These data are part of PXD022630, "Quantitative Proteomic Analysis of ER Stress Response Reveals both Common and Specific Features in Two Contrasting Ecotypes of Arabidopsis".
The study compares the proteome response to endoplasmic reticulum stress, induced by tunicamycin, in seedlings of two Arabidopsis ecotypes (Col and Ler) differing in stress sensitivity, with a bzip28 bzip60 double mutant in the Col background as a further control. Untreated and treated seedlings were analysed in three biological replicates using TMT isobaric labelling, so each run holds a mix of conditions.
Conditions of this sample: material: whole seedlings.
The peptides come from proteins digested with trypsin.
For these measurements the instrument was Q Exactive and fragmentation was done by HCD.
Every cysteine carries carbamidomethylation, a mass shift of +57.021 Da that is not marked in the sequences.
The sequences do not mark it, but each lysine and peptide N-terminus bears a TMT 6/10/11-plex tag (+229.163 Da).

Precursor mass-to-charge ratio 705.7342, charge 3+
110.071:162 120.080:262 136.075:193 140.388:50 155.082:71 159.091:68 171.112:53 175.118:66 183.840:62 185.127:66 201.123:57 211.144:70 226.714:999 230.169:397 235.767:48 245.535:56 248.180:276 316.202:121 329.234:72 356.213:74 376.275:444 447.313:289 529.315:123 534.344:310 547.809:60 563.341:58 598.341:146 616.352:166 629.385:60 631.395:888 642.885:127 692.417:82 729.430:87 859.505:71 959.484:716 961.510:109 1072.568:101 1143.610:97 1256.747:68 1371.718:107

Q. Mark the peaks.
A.
185.127 → internal LA
201.123 → internal SL
211.144 → internal IP
230.169 → tag ion
316.202 → y(4)(2+)
329.234 → b(1)
376.275 → y(1)
447.313 → y(2)
529.315 → b(3)
534.344 → y(3)
598.341 → b(4)-H2O
616.352 → b(4)
631.395 → y(4)
729.430 → b(5)
859.505 → y(6)
959.484 → b(7)
1072.568 → b(8)
1143.610 → b(9)
1371.718 → b(11)

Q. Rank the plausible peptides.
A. VAESLDDLALDIPSAK
Estimated confidence: very high, 99%

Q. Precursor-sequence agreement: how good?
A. The calculated m/z is 705.7365, so the error is -3.2 ppm.

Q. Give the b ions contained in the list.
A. b1, b3, b4, b5, b7, b8, b9 and b11.

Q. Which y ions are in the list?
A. y1, y2, y3, y4 and y6.

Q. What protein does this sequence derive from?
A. MA3 DOMAIN-CONTAINING TRANSLATION REGULATORY FACTOR 1 (MRF1, Q94BR1), residues 366 to 381; number of other genes with the same peptide: 1.